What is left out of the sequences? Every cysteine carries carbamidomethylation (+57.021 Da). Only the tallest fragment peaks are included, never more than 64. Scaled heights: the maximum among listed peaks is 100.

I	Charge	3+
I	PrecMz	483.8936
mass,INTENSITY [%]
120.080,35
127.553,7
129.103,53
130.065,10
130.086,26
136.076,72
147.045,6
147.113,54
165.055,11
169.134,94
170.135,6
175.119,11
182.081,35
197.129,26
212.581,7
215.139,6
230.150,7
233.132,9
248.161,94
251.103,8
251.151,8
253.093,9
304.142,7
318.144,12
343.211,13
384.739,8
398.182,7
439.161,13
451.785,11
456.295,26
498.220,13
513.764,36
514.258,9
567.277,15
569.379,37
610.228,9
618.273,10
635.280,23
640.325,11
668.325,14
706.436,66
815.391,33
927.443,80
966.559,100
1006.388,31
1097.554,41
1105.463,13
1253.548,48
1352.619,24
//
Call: PVGEDHFTGFDTK
Confidence: 0.99
Mods: none; Theoretical neutral mass: 1448.6572 Da; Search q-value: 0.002; Neutral mass: 1448.659 Da; Stretches of unproven order: G3-D5, G9-D11
Assigned peaks: 120.080 immonium F | 129.103 y1-H2O+ | 130.086 y1-NH3+ | 147.113 y1+ | 169.134 a2+ | 170.135 a2+ M+1 | 197.129 b2+ | 230.150 y2-H2O+ | 248.161 y2+ | 253.093 internal DH | 318.144 b6++ | 439.161 internal GEDH | 498.220 b5+ | 567.277 y5+ | 618.273 y11-H2O++ | 635.280 b6+ | 668.325 y6+ | 815.391 y7+ | 1253.548 y11+ | 1352.619 y12+

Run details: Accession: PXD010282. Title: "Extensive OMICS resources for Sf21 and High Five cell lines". The study's record names Spodoptera frugiperda and Trichoplusia ni. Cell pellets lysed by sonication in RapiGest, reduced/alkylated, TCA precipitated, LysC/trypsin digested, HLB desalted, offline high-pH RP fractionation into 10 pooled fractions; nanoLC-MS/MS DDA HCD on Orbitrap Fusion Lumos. Sample details: strain: High Five; material: cells; extract: tryptic peptides, high pH reversed-phase prefractionated; method: MaxQuant Andromeda peak list, HCD FTMS. The proteins had been digested by trypsin. Where isotope peaks gave a fragment's charge, it was converted to its singly charged m/z.